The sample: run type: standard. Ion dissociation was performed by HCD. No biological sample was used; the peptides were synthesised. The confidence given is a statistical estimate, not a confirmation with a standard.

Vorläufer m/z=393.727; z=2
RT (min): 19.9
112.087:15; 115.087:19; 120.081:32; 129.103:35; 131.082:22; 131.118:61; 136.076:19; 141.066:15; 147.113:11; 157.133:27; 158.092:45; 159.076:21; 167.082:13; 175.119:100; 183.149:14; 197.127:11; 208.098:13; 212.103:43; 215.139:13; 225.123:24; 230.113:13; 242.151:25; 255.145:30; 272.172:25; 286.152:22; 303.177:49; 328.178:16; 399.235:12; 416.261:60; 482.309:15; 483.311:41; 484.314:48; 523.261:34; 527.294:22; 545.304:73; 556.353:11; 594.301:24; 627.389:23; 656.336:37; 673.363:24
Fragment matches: {"112.087": "R-NH3 immonium", "158.092": "y1-NH3", "175.119": "y1", "225.123": "b2-NH3", "242.151": "b2", "286.152": "y3-NH3", "303.177": "y3", "328.178": "y6-H2O 2+", "399.235": "y4-NH3", "416.261": "y4", "527.294": "y5-H2O", "545.304": "y5", "656.336": "y6-NH3", "673.363": "y6"}
Assignment: LQELGAR, probability 99%
Mods: none | Calculated monoisotopic mass: 785.4396 Da | Share of listed intensity explained: 45% | Bonds covered: 5 of 6 | Order not shown by the fragments: G5-A6